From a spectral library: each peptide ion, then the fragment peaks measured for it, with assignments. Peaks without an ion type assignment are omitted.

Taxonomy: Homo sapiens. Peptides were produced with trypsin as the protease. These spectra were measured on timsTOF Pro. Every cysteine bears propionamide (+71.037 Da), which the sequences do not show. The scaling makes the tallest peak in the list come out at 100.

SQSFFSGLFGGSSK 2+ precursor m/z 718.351
285.121	14	b3-H2O
303.131	15	b3
378.198	8	y4
432.192	20	b4-H2O
435.224	28	y5
579.259	10	b5-H2O
582.288	44	y6
695.368	15	y7
752.395	50	y8
839.425	100	y9
986.493	88	y10
1133.563	28	y11
1202.595	8	y12-H2O
1220.593	69	y12
Chance of being right: 99%

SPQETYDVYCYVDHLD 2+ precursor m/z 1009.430
384.185	15	y3
414.199	19	a4
442.195	100	b4
499.212	32	y4
525.226	31	b5-H2O
543.238	45	b5
598.285	55	y5
688.289	38	b6-H2O
689.274	17	b6-NH3
761.352	23	y6
821.333	69	b7
920.394	23	b8
935.397	54	y7
942.903	14	b15^2+
943.409	24	b15^2+ isotope
957.395	14	y15-NH3^2+
1000.427	44	precursor-H2O^2+
1098.450	48	y8
1099.459	54	y8 isotope
1197.514	12	y9
1198.509	15	y9 isotope
1312.561	29	y10
Chance of being right: 99%